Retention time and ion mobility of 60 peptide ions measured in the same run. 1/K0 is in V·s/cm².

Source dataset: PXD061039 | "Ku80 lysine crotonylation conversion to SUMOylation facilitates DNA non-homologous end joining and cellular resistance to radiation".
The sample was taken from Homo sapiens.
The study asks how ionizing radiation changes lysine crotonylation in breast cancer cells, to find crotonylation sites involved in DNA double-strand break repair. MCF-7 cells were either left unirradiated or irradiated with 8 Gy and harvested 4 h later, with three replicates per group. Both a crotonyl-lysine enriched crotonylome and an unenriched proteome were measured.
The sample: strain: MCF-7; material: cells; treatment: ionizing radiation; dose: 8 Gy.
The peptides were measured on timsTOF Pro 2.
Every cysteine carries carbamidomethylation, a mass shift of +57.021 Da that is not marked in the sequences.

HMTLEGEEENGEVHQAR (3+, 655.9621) RT 7.4 min; 1/K0 = 0.952
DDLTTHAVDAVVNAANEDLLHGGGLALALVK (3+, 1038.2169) RT 86.4 min; 1/K0 = 1.133
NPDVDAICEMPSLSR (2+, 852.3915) RT 45.8 min; 1/K0 = 1.061
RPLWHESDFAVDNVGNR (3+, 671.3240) RT 28.6 min; 1/K0 = 0.871
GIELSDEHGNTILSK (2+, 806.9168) RT 26.2 min; 1/K0 = 1.098
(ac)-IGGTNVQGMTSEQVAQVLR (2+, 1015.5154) RT 72.4 min; 1/K0 = 1.326
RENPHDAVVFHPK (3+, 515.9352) RT 5.9 min; 1/K0 = 0.830
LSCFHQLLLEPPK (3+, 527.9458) RT 41.3 min; 1/K0 = 0.837
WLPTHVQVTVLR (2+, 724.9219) RT 42.6 min; 1/K0 = 1.036
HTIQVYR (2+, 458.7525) RT 5.2 min; 1/K0 = 0.831
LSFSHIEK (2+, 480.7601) RT 11.2 min; 1/K0 = 0.862
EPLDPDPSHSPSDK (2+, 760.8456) RT 8.4 min; 1/K0 = 1.014
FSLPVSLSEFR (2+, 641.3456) RT 69.6 min; 1/K0 = 0.944
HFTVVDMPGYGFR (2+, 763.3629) RT 44.6 min; 1/K0 = 1.048
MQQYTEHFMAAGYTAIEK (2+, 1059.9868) RT 39.8 min; 1/K0 = 1.234
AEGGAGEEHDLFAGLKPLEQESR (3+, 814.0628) RT 43.7 min; 1/K0 = 1.019
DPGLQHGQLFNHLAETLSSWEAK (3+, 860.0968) RT 71.2 min; 1/K0 = 1.009
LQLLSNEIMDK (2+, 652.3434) RT 46.1 min; 1/K0 = 0.953
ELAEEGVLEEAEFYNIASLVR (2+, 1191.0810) RT 84.1 min; 1/K0 = 1.280
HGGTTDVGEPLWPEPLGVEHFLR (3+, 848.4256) RT 66.5 min; 1/K0 = 0.982
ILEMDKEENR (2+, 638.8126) RT 8.3 min; 1/K0 = 0.966
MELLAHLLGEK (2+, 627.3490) RT 54.2 min; 1/K0 = 0.961
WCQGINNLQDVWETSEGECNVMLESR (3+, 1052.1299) RT 72.9 min; 1/K0 = 1.070
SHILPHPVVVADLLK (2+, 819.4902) RT 44.9 min; 1/K0 = 1.104
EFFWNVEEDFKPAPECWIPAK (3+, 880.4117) RT 78.4 min; 1/K0 = 0.977
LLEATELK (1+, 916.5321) RT 21.5 min; 1/K0 = 1.183
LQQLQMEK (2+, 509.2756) RT 11.4 min; 1/K0 = 0.865
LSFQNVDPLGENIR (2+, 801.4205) RT 55.2 min; 1/K0 = 1.039
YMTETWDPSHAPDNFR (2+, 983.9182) RT 37.0 min; 1/K0 = 1.130
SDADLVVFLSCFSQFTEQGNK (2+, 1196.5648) RT 85.5 min; 1/K0 = 1.287
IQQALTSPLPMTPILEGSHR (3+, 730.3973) RT 57.4 min; 1/K0 = 0.967
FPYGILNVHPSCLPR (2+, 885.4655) RT 52.6 min; 1/K0 = 1.171
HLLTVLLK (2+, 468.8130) RT 33.6 min; 1/K0 = 0.886
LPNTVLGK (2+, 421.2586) RT 15.7 min; 1/K0 = 0.772
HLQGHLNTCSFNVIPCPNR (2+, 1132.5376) RT 31.1 min; 1/K0 = 1.249
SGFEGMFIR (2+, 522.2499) RT 44.5 min; 1/K0 = 0.859
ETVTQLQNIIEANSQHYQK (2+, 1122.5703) RT 44.7 min; 1/K0 = 1.314
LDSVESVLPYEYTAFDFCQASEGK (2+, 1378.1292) RT 77.9 min; 1/K0 = 1.322
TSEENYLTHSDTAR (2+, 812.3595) RT 8.3 min; 1/K0 = 1.048
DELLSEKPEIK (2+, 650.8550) RT 22.8 min; 1/K0 = 0.981
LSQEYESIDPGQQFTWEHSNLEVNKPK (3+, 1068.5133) RT 44.6 min; 1/K0 = 1.080
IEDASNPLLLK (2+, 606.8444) RT 34.7 min; 1/K0 = 0.936
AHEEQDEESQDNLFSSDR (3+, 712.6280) RT 15.4 min; 1/K0 = 0.875
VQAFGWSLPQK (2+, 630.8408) RT 47.1 min; 1/K0 = 0.938
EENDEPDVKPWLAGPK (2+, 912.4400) RT 33.4 min; 1/K0 = 1.108
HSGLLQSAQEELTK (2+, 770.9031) RT 28.0 min; 1/K0 = 1.060
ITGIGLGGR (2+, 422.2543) RT 18.5 min; 1/K0 = 0.794
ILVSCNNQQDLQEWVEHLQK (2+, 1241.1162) RT 58.8 min; 1/K0 = 1.310
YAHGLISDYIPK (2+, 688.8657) RT 34.9 min; 1/K0 = 0.987
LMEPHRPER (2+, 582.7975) RT 4.3 min; 1/K0 = 0.910
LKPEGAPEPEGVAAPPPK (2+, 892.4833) RT 15.9 min; 1/K0 = 1.132
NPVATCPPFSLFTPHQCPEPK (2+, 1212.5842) RT 52.3 min; 1/K0 = 1.304
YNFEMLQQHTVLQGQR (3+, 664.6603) RT 40.6 min; 1/K0 = 0.864
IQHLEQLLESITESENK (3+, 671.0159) RT 62.4 min; 1/K0 = 0.902
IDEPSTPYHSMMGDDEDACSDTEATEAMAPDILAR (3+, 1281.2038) RT 59.7 min; 1/K0 = 1.119
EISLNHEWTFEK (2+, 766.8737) RT 37.9 min; 1/K0 = 1.058
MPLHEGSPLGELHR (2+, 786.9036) RT 22.4 min; 1/K0 = 1.072
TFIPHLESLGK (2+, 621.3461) RT 36.7 min; 1/K0 = 0.950
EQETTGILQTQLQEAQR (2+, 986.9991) RT 36.6 min; 1/K0 = 1.170
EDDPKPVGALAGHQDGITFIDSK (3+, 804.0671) RT 39.2 min; 1/K0 = 0.961